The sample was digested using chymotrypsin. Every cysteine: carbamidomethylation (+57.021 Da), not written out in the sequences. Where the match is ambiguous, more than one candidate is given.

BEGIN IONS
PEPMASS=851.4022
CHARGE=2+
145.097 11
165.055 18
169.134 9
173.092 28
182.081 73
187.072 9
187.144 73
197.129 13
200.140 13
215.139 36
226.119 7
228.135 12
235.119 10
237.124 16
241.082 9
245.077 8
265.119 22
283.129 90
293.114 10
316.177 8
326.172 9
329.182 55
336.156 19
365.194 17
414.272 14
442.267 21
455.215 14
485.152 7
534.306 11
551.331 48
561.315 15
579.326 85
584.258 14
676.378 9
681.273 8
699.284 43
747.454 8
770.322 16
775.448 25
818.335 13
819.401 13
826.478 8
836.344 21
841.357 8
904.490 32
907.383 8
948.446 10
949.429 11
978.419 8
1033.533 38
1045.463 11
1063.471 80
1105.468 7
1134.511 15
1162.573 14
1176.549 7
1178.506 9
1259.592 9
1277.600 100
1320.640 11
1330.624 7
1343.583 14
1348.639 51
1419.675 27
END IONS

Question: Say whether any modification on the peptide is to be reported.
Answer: No modifications to list.

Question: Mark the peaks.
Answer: y1 (182.08), y2 (283.13), b2 (215.14), b3 (329.18), b4 (442.27), b5 (579.33), b6 (676.38), b7 (775.45), b8 (904.49), b9 (1033.53), b10 (1162.57), b11 (1277.60), b12 (1348.64), b13 (1419.68), y2-H2O (265.12), y3-H2O (336.16), y10-H2O (1105.47), b2-H2O (197.13), b5-H2O (561.32), b11-H2O (1259.59), b12-H2O (1330.62), a2 (187.14), a4 (414.27), a5 (551.33), a7 (747.45), a12 (1320.64), internal AT-CO (145.10), internal AT (173.09), internal DA (187.07), internal LN-CO (200.14), internal LN (228.14), internal HP (235.12), internal ED (245.08), internal PVE (326.17), internal NIH (365.19), internal PVEE (455.22), internal PVEEE (584.26), internal PVEEED (699.28)

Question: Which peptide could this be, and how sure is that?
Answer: TLNIHPVEEEDAATY
Reliability: very high, 99%

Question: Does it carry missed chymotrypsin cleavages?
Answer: Yes, 1; the enzyme did not cut after L2.